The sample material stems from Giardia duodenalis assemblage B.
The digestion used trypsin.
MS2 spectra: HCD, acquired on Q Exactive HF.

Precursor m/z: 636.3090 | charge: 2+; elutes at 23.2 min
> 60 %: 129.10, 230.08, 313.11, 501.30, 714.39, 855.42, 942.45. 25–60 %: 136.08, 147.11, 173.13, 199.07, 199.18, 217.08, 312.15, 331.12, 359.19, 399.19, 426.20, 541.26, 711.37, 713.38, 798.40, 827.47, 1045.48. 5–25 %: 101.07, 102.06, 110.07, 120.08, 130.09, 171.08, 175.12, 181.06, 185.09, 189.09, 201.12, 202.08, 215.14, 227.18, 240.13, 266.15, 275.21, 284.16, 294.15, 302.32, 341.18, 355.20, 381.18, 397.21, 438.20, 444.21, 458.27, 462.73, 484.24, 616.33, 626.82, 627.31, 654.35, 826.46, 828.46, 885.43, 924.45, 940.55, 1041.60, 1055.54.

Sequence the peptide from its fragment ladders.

Precursor at m/z 636.3090 and 2+, hence neutral mass 1270.603 Da.

Take water plus a proton (19.018) as the start and read the y series from the C-terminus:
y1 147.11: +128.09 = K
y3 397.21: +250.10 = a gap that may be S + Y (this step gives no order)
y4 484.24: +87.03 = S
y5 541.26: +57.02 = G
y6 654.35: +113.09 = L/I
y7 711.37: +57.02 = G
y8 798.40: +87.03 = S
y9 855.42: +57.02 = G
y10 942.45: +87.03 = S
y11 1055.54: +113.09 = L/I
Step from the last y ion to MH+: 216.07 = a gap that may be D + T, or E + S (this step gives no order)

Combined: [216.07 Da]LSGSGLGS[250.10 Da]K. These steps give only the mass of each gap. Each L may be isoleucine.

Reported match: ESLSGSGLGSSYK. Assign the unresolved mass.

216.07: ES, 216.075 by calculation
250.10: SY, 250.095 by calculation
The peptide's calculated mass is 1270.604 Da.

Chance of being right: 0.99
Peak annotations:
147.11	y1
397.21	y3
484.24	y4
541.26	y5
654.35	y6
711.37	y7
798.40	y8
855.42	y9
942.45	y10
1055.54	y11
217.08	b2
129.10	y1-18
130.09	y1-17
924.45	y10-18
462.73	y10-18^2+
199.07	b2-18
312.15	b3-18
399.19	b4-18
102.06	a1
189.09	a2
627.31	precursor-18^2+
202.08	int GSG
136.08	imm(Y)